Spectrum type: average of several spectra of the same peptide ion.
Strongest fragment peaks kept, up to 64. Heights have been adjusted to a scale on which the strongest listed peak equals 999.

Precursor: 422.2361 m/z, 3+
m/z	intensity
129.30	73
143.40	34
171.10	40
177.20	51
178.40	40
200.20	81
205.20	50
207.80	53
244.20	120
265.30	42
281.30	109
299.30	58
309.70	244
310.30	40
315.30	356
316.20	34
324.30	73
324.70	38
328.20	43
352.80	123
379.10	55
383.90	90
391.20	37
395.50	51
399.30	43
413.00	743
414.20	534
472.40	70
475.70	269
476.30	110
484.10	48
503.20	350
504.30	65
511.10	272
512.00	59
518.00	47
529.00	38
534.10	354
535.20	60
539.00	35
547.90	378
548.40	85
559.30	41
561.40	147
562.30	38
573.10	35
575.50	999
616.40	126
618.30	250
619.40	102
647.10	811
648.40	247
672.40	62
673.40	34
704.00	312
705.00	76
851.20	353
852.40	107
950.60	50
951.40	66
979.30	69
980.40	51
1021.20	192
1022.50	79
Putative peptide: AVYEAIGFVAKP [almost certain]
Modified residues: none
Bond coverage: 8 of 11
Protein match: Tryptophan--tRNA ligase (trpS, P00954)
Location: 323-334
Protein's organism: Escherichia coli
Peak annotations: 171.10 is b2 | 244.20 is y2 | 281.30 is y5²⁺ | 309.70 is y6²⁺ | 315.30 is y3 or b6-H2O²⁺ | 324.30 is b6²⁺ | 352.80 is b7²⁺ | 475.70 is b9²⁺ | 511.10 is b10²⁺ | 534.10 is b5 | 535.20 is b5 M+1 | 547.90 is y10²⁺ | 561.40 is y5 | 562.30 is y5 M+1 | 575.50 is b11²⁺ | 618.30 is y6 | 619.40 is y6 M+1 | 647.10 is b6 | 851.20 is b8 | 1021.20 is b10

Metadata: Sample from Escherichia coli. Fragmentation technique: CID. Fragments were measured at unit resolution, so match them within 0.5 m/z.